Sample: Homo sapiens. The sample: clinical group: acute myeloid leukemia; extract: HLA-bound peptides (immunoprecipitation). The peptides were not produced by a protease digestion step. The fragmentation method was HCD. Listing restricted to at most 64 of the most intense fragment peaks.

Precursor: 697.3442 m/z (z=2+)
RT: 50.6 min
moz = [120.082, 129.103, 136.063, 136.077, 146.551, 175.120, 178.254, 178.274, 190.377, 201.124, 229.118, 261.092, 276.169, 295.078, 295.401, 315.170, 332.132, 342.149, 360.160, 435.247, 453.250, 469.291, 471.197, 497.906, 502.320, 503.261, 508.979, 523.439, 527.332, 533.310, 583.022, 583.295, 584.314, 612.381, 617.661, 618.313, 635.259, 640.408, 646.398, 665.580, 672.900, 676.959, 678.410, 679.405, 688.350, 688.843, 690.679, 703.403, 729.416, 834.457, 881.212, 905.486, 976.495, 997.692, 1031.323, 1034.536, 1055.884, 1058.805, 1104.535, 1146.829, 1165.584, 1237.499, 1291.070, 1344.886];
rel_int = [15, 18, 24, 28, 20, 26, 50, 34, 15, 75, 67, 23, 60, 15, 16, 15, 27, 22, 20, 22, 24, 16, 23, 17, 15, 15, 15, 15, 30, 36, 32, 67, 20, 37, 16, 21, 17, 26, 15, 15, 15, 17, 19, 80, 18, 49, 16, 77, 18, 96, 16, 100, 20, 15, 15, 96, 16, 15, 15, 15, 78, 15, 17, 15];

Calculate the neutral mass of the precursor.
1392.674 Da, where the mass equals 2 times (m/z − 1.00728).

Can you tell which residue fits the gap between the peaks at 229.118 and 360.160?
Measured gap 131.042 versus residue mass 131.040: a match to methionine (M).

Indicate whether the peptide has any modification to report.
No, none to report.

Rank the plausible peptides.
EVMEAMGIKETR [99%]

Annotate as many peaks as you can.
175.120 is y1, 276.169 is y2, 533.310 is y4, 646.398 is y5, 703.403 is y6, 834.457 is y7, 905.486 is y8, 453.250 is y8++, 1034.536 is y9, 1165.584 is y10, 583.295 is y10++, 229.118 is b2, 360.160 is b3, 342.149 is b3-H2O, 471.197 is b4-H2O, 201.124 is a2, 688.350 is p-H2O++, 688.843 is p-NH3++, 261.092 is internal-ME, 332.132 is internal-MEA

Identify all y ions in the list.
y1, y2, y4, y5, y6, y7, y8, y9 and y10.

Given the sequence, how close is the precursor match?
The m/z should be 697.3443 in theory, so the error is -0.2 ppm.

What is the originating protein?
Large ribosomal subunit protein uL24m (MRPL24, Q96A35), residues 197 to 208.

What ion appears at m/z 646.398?
The signal at m/z 646.398 is annotated y5: the last 5 residues (IKETR), charge 1+.